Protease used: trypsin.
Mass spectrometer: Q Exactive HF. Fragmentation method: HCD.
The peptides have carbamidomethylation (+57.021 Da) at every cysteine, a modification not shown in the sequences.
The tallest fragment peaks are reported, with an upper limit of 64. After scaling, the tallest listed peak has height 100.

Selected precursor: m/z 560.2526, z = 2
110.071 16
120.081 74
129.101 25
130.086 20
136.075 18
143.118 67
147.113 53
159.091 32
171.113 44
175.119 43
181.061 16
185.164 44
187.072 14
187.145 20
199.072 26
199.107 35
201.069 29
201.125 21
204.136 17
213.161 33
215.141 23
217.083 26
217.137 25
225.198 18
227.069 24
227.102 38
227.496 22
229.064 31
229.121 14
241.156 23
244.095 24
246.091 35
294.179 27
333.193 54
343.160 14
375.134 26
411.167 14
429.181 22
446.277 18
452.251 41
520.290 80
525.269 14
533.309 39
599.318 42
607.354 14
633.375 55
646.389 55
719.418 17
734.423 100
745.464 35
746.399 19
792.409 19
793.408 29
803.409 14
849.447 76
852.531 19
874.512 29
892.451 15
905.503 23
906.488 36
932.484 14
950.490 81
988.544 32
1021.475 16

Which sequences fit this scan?
1. EDEFFSAFK - confident

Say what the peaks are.
120.081 -> Imm-F, 129.101 -> y1-H2O, 130.086 -> y1-NH3, 147.113 -> y1, 217.083 -> a2, 227.069 -> b2-H2O, 294.179 -> y2, 452.251 -> y4, 599.318 -> y5
Probable co-eluting peptide: MNEVISLWK [z=2] - 246.091 -> b2, 333.193 -> y2, 375.134 -> b3, 446.277 -> y3, 533.309 -> y4, 646.389 -> y5, 745.464 -> y6, 988.544 -> y8